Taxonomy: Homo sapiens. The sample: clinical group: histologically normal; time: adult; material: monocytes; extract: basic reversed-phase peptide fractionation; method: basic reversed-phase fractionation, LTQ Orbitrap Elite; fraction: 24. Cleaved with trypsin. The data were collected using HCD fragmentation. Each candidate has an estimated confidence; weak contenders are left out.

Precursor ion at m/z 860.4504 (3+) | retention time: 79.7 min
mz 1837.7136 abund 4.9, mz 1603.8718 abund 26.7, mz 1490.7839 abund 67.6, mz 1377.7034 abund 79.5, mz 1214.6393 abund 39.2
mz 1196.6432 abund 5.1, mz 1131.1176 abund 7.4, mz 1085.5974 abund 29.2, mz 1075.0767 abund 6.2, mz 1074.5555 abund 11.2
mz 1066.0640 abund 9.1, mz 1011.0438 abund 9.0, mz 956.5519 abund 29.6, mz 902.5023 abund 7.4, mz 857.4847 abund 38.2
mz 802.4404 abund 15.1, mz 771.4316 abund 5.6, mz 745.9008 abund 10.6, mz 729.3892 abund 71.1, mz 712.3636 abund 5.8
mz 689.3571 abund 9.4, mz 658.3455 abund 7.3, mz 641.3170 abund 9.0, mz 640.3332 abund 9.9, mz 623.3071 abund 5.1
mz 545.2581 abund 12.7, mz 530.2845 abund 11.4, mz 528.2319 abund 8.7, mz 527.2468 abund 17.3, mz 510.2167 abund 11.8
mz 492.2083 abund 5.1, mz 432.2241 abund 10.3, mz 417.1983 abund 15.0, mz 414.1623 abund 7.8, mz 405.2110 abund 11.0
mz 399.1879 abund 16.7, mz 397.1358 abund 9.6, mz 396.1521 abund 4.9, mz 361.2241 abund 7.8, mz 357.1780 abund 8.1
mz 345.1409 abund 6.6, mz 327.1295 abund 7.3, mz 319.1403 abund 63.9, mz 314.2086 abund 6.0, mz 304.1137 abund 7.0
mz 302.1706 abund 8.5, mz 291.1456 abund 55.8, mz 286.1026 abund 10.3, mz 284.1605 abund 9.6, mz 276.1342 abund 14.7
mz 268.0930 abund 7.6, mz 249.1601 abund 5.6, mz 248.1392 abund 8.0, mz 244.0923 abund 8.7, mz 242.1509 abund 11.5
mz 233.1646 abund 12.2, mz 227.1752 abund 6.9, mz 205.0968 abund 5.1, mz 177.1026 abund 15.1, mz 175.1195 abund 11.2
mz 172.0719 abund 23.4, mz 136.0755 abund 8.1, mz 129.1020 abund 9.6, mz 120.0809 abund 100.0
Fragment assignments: y1 175.1195, y3 405.2110, y6 729.3892, y7 857.4847, y8 956.5519, y9 1085.5974, y10 1214.6393, y11 1377.7034, y11^2+ 689.3571, y12 1490.7839, y12^2+ 745.9008, y13 1603.8718, y13^2+ 802.4404, y15^2+ 902.5023, y18^2+ 1074.5555, y19^2+ 1131.1176, b2 172.0719, b3 319.1403, b4 432.2241, y6-NH3 712.3636, a3 291.1456, int. GF-CO 177.1026, int. GF 205.0968, int. LI 227.1752, int. IQ 242.1509, int. QD 244.0923, int. TSL-H2O 284.1605, int. DTS-H2O 286.1026, int. TSL 302.1706, int. DTS 304.1137, int. SLI 314.2086, int. QDT-H2O 327.1295, int. QDT 345.1409, int. IQD 357.1780, int. DTSL 417.1983, immonium F 120.0809, immonium Y 136.0755
Proposed peptide: [Carbamyl]-AGFIQDTSLILYEEVKPNLTER
Match probability: 0.99
Modifications: carbamylation on the N-terminus | Formula: C115H183N29O38 | Mass error: +0.6 ppm | Species: Homo sapiens | Precursor neutral mass: 2578.329 Da | Stretches of unproven order: A1-G2, Q5-T7, S8-L9, P17-L19, T20-E21